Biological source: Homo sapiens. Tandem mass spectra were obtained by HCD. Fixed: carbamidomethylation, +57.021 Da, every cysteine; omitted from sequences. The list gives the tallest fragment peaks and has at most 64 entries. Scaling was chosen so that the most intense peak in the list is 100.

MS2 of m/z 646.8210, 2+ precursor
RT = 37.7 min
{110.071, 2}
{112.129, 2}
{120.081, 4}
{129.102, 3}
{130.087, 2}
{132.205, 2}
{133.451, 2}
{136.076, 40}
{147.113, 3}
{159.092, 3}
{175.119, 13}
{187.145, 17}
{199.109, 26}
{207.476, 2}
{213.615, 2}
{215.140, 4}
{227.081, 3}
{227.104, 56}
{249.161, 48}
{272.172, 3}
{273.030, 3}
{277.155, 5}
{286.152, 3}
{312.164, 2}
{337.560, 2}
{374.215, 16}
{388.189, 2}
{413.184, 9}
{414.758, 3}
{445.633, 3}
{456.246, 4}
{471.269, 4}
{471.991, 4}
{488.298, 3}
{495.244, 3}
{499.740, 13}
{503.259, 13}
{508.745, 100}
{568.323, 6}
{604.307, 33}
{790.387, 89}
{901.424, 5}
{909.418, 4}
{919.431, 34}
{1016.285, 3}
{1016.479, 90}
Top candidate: LYPEWTEAQR
Confidence: confident
Modified residues: none
Elemental formula: C59H85N15O18
Monoisotopic mass: 1291.6197 Da
Mass error: +6.0 ppm
Intensity explained: 86%
Bonds covered: 6 of 9
Measured neutral mass: 1291.627 Da
Residues whose order the peaks leave open: L1-Y2, P3-E4, A8-Q9
Matched peaks:
508.745 y8^2
1016.479 y8
790.387 b6
227.104 internal-PE
249.161 a2
136.076 Imm-Y
919.431 b7
604.307 y5
199.109 internal-PE-CO
374.215 y3
175.119 y1
499.740 y8-H2O^2
503.259 b4
413.184 internal-PEW
277.155 b2
901.424 b7-H2O
159.092 Imm-W
286.152 y2-NH3